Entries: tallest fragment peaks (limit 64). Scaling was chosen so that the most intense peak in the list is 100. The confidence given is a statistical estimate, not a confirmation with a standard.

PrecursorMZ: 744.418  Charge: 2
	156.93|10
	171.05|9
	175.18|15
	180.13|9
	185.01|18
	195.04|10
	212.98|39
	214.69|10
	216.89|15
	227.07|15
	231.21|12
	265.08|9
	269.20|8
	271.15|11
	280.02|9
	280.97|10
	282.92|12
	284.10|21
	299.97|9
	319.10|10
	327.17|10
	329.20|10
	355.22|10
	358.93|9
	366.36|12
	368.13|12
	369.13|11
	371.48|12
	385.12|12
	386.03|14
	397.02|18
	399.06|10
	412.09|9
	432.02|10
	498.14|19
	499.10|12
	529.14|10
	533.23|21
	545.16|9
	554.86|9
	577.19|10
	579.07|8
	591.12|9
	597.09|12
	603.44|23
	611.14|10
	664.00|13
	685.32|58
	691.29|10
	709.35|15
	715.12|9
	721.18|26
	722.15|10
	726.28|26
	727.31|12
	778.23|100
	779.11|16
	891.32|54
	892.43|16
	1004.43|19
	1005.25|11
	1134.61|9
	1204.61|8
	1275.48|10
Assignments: 432.02: y4 | 533.23: y5 +T | 721.18: y7 +GM | 778.23: y8 +G | 891.32: y9 +L | 1004.43: y10 +L | 1204.61: y12 +AE | 1275.48: y13 +A | 212.98: b2 +VL | 284.10: b3 +A | 355.22: b4 +A | 597.09: b6 +EL | 156.93: y1-H2O | 195.04: b2-H2O | 185.01: a2 | 327.17: a4 | 722.15: y7 13C | 779.11: y8 13C | 892.43: y9 13C | 1005.25: y10 13C
Assignment: VLAAELLGGMTAVSR
Confidence: 99%
Mods: none; Molecular formula: C64H114N18O20S; Calculated mass: 1486.8177 Da; Share of listed intensity explained: 44%; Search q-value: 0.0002; Species: Drosophila melanogaster; Neutral mass: 1486.821 Da; Stretches of unproven order: V1-L2, G9-M10, A12-R15

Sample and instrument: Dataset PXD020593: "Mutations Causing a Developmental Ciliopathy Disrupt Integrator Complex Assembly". Species in the dataset: Drosophila melanogaster and Homo sapiens. The sample was digested using trypsin. Which instrument? Orbitrap Fusion. Fragment masses are of low resolution, good to about 0.5 m/z.